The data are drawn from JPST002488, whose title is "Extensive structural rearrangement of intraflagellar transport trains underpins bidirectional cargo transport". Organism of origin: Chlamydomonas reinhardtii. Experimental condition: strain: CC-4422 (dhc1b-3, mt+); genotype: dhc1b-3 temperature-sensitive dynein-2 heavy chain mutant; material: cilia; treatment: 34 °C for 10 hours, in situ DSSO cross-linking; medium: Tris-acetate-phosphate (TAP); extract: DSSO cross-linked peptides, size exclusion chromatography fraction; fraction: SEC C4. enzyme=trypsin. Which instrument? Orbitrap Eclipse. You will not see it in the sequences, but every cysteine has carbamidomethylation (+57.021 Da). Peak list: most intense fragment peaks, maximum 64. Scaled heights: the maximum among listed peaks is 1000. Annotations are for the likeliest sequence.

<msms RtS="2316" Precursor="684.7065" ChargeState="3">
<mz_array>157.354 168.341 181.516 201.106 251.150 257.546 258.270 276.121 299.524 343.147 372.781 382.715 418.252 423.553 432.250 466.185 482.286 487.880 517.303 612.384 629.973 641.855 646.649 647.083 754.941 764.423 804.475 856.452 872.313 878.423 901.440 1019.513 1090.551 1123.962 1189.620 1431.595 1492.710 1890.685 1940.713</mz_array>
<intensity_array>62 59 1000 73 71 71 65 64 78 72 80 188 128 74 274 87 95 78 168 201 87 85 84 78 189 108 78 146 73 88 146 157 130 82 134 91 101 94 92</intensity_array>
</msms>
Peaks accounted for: 382.715 (b(6)^2), 432.250 (b(7)^2), 517.303 (b(9)^2), 612.384 (y(6)), 764.423 (b(6)), 856.452 (y(8)), 1019.513 (y(9)), 1090.551 (y(10)), 1189.620 (y(11))
Top hit: LM(ox)RPIHVVAYDEPGAVIR
Assignment confidence: probable
Close rivals: nothing close
PTMs: oxidation on M2; Elemental formula: C92H150N26O25S; Precursor error: -0.5 ppm; Explained intensity: 30%; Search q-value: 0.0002; Order taken from the database: L1-H6, D11-E12, P13-R18